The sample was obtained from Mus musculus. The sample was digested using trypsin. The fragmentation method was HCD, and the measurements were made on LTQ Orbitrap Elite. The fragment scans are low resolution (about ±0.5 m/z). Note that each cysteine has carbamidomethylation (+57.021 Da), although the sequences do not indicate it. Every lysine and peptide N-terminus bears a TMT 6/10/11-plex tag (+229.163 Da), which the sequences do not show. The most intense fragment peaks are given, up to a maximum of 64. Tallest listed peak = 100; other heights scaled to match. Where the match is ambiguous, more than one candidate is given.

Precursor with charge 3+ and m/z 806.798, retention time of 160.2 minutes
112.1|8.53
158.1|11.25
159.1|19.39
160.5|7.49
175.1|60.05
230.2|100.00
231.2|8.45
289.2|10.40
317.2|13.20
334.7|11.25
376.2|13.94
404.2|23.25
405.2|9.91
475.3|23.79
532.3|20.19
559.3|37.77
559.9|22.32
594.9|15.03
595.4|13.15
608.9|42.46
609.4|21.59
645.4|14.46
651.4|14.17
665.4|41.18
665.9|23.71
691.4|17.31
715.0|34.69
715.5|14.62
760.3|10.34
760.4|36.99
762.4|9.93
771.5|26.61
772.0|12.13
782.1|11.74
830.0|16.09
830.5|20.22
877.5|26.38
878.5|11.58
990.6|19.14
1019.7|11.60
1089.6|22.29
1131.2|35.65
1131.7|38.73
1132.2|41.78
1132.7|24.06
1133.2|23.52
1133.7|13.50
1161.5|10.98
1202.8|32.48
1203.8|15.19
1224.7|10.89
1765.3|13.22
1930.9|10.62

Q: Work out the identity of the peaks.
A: y1+ +R (175.1) | y3+ +TE (405.2) | y6+ +TAN (691.4) | y7+ +W (877.5) | y8+ +L (990.6) | y9+ +V (1089.6) | y10+ +I (1202.8) | y11++ +V (651.4) | y12++ +K (830.0) | b1+ +S (317.2) | b2+ +S (404.2) | b3+ +A (475.3) | b4+ +G (532.3) | b5+ +L (645.4) | b6+ +D (760.4) | b7++ +K (559.3) | b8++ +V (608.9) | b9++ +I (665.4) | b10++ +V (715.0) | b11++ +L (771.5) | y1-NH3+ (158.1) | b11-H2O++ (762.4) | a1+ (289.2) | a2+ (376.2) | imm. W (159.1) | y7+ 13C (878.5) | y10+ 13C (1203.8)

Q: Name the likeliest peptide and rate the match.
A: SSAGLDKVIVLWTANTER
Conf.: confident, 99%
Runners-up: none close

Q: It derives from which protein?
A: Inositol-3-phosphate synthase 1 (Isyna1, Q9JHU9), residues 216 to 233.

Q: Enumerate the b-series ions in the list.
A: b1, b2, b3, b4, b5, b6, b7, b8, b9, b10 and b11.

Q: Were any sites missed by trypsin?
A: The chain stayed uncut after K7, which makes 1.